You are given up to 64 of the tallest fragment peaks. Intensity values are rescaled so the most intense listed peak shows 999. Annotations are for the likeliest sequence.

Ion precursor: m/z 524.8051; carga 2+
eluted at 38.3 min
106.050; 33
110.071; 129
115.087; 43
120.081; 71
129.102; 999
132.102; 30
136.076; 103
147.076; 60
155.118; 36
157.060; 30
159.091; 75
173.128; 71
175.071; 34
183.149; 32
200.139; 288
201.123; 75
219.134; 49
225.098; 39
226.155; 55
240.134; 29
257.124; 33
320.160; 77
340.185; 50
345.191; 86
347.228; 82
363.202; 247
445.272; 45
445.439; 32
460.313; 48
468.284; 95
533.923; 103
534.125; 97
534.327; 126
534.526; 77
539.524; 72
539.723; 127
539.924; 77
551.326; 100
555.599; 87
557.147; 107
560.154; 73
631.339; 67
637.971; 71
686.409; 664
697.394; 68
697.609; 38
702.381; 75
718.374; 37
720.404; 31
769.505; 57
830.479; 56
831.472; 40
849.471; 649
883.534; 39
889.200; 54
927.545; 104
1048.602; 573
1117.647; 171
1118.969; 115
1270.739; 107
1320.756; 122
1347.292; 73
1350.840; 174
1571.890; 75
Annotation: 132.102 [y1], 136.076 [imm Y], 200.139 [b2], 201.123 [y2-H2O], 219.134 [y2], 340.185 [int(PEI)], 345.191 [b3-H2O], 347.228 [y3], 363.202 [b3], 460.313 [y4], 468.284 [int(PEIK)], 686.409 [y6], 702.381 [b6], 830.479 [b7], 849.471 [y7], 1048.602 [p]
ID: AKYPEIKSL - high, 99%
Chemical formula: C49H81N11O14; Monoisotopic mass: 1047.5964 Da; Precursor error: -0.8 ppm; Share of listed intensity explained: 42%; Cleavages seen: 6 of 8; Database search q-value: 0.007; Protein: Sphingolipid delta(4)-desaturase DES1 (DEGS1, Q3ZBY7); Residues: 28-36; Order taken from the database: A1-K2, P4-E5

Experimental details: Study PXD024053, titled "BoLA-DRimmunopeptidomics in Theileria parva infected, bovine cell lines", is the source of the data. Species sampled: Bos taurus. The spectra come from peptides that were not subjected to protease digestion.